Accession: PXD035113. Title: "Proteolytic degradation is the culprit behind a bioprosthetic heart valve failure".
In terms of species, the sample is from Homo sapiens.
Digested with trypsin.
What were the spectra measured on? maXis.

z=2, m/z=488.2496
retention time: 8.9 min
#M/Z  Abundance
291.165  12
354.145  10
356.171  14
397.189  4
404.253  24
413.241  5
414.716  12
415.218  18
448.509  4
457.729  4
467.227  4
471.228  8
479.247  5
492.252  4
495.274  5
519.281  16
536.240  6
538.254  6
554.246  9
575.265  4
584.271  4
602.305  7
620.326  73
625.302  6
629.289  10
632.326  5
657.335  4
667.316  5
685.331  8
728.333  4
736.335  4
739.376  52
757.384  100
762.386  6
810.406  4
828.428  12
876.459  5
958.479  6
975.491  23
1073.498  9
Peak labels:
ion	m/z
y3+ +SGK	291.165
y4+ +L	404.253
y5+ +D	519.281
y6+ +T	620.326
y7+ +H	757.384
y8+ +A	828.428
y8++	414.716
b3+ +FAH	356.171
b6+ +TDL	685.331
y6-H2O+	602.305
y7-H2O+	739.376
y8-H2O+	810.406
b5-H2O+	554.246
b6-H2O+	667.316
a6+	657.335
p-H2O++	479.247
p+	975.491
int(HTDL)	467.227
Assignment: FAHTDLSGK, 99%
Modified residues: none | Elemental formula: C43H66N12O14 | Calculated mass: 974.4821 Da | Error: +2.6 ppm | From protein: Serum amyloid P-component (APCS, P02743) | Location: 18-26 | Precursor neutral mass: 974.485 Da | Cleavage: one end was not made by the enzyme | Residues the ladder does not order: S7-K9